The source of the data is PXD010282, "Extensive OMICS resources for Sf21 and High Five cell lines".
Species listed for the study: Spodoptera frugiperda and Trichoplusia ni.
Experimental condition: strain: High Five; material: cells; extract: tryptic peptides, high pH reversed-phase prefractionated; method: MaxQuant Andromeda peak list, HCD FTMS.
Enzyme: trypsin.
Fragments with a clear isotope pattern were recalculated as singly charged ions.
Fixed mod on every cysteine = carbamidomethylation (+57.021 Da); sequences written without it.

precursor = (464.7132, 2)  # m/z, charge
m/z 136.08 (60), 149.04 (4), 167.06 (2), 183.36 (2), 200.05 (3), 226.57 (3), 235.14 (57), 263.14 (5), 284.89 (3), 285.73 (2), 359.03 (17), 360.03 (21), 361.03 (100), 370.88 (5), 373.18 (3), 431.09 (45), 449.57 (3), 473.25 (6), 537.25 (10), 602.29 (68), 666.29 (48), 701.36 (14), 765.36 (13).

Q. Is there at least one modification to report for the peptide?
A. Yes, specifically oxidation on M4.

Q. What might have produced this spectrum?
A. YVEM[Oxidation]QSR
Reliability: confident, 98%
Competing matches: n/a

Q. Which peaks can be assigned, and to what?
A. 537.25 is y4 | 666.29 is y5 | 765.36 is y6 | 263.14 is b2 | 373.18 is y3-NH3 | 473.25 is y4-CH4SO | 602.29 is y5-CH4SO | 701.36 is y6-CH4SO | 235.14 is a2 | 136.08 is Imm-Y

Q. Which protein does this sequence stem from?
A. Eukaryotic translation initiation factor 3 subunit K (LOC118281570, A0A2H1VF90, Spodoptera frugiperda), residues 30 to 36 (shared; other genes: 1).

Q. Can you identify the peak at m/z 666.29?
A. For m/z 666.29, the assignment is y5: the last 5 residues (EMQSR), charge 1+.